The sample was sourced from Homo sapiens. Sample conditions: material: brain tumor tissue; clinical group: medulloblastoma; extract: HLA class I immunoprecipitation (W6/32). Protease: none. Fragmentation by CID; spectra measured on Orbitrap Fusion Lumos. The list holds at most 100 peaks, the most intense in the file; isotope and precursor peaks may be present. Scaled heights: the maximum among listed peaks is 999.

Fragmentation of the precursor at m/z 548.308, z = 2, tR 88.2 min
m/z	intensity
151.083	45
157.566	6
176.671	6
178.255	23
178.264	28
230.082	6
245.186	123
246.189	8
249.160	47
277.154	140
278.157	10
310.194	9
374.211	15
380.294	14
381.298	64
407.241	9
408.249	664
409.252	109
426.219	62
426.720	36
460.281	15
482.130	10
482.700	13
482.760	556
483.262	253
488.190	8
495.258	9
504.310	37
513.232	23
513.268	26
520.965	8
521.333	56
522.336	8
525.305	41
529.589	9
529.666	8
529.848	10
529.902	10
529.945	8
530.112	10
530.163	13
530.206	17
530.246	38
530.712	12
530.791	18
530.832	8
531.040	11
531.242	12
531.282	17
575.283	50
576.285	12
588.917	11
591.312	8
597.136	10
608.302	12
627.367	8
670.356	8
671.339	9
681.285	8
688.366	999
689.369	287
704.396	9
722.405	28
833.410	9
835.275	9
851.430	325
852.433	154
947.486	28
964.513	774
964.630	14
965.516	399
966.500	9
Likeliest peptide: PYISNIYLI
Estimated probability: 99%
Modified residues: none
Calculated mass: 1094.6012 Da
Share of listed intensity explained: 73%
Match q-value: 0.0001
Species: Homo sapiens
Ions assigned:
y2 245.186
y2 M+1 246.189
int(YI-CO) 249.160
int(YI) 277.154
int(YI) M+1 278.157
b3 374.211
y3 408.249
y3 M+1 409.252
y4 521.333
y4 M+1 522.336
b5 575.283
b5 M+1 576.285
b6-H2O 670.356
b6-NH3 671.339
b6 688.366
b6 M+1 689.369
y6-H2O 704.396
y6 722.405
b7 851.430
b7 M+1 852.433
b8-NH3 947.486
b8 964.513
b8 M+1 965.516